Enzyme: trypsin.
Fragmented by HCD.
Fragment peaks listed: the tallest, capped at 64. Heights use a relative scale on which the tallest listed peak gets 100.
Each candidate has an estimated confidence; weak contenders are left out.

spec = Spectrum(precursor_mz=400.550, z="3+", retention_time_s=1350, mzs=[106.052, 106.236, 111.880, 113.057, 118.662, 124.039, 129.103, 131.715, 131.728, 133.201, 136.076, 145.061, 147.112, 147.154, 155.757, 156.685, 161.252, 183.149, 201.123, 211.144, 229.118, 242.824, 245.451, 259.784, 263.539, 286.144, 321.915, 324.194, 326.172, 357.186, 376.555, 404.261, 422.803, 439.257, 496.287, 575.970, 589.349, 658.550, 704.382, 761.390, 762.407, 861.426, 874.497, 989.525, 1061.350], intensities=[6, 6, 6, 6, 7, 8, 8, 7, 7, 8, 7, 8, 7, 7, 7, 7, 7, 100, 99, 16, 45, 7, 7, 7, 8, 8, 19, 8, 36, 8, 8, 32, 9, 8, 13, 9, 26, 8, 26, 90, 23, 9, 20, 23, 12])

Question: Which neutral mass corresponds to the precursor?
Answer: From (m/z − 1.00728) × 3 we get 1198.628 Da.

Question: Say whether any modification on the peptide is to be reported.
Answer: The answer is yes: deamidation on N6.

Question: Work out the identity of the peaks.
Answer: 129.103 y1-H2O | 147.112 y1 | 183.149 a2 | 201.123 int ID-CO | 211.144 b2 | 229.118 int ID | 326.172 b3 | 404.261 y3 | 439.257 b4 | 589.349 y5 | 704.382 y6 | 761.390 y7

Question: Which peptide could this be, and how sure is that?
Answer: PIDLGN(deam)GQTRK
Confidence: 98%